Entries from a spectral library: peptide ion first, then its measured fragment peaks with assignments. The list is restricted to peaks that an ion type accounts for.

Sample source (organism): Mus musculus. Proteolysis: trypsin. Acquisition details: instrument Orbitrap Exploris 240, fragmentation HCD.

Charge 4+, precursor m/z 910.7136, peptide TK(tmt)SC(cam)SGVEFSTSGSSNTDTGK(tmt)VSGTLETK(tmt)
120.079; 124 [imm(F)] / 202.078; 81 [internal-SN] / 230.167; 228 [intact tag] / 376.270; 168 [y1] / 475.255; 162 [b7++]
477.318; 174 [y2] / 539.776; 999 [b8++] / 606.358; 317 [y3] / 613.309; 321 [b9++] / 647.818; 237 [b10-H2O++]
656.826; 362 [b10++] / 689.333; 97 [b4-NH3] / 698.341; 241 [b11-H2O++] / 739.443; 246 [y10++] / 789.965; 499 [y11++]
847.479; 196 [y12++] / 946.521; 120 [y14-NH3++] / 955.023; 142 [y14++] / 964.535; 198 [y7] / 998.536; 203 [y15++]
1042.056; 137 [y16++] / 1063.600; 160 [y8] / 1070.556; 176 [y17++] / 1078.546; 353 [b8] / 1105.071; 169 [y18-H2O++]
1114.077; 170 [y18++] / 1312.641; 111 [b10]
Match probability: 99%

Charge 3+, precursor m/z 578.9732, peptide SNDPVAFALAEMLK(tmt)
120.079; 219 [imm(F)] / 157.131; 100 [internal-AL-CO] / 169.131; 231 [internal-PV-CO] / 173.089; 72 [internal-AE-CO] / 174.085; 39 [a2]
185.053; 66 [b2-NH3] / 185.089; 39 [internal-DP-CO] / 185.125; 102 [internal-AL] / 191.115; 38 [internal-AF-CO] / 197.125; 151 [internal-PV]
201.084; 143 [internal-AE] / 202.079; 190 [b2] / 213.084; 35 [internal-DP] / 219.109; 127 [internal-AF] / 230.073; 38 [internal-ND]
230.167; 186 [intact tag] / 256.161; 35 [internal-ALA] / 268.161; 248 [internal-PVA] / 290.145; 88 [internal-AFA] / 300.078; 58 [b3-NH3]
312.151; 62 [internal-DPV] / 317.104; 158 [b3] / 359.244; 37 [y1-NH3] / 376.270; 999 [y1] / 383.186; 75 [internal-DPVA]
397.129; 67 [b4-NH3] / 414.155; 51 [b4] / 415.226; 84 [internal-PVAF] / 458.269; 43 [y6-H2O++] / 486.263; 79 [internal-PVAFA]
489.352; 990 [y2] / 496.195; 36 [b5-NH3] / 567.231; 49 [b6-NH3] / 584.258; 158 [b6] / 599.346; 50 [internal-PVAFAL]
620.390; 636 [y3] / 713.312; 33 [b7-H2O] / 731.323; 170 [b7] / 731.419; 59 [y4-H2O] / 749.430; 396 [y4]
785.334; 50 [b8-NH3] / 802.358; 200 [b8] / 820.466; 266 [y5] / 915.442; 39 [b9] / 933.549; 55 [y6]
1004.585; 66 [y7]
Match probability: 99%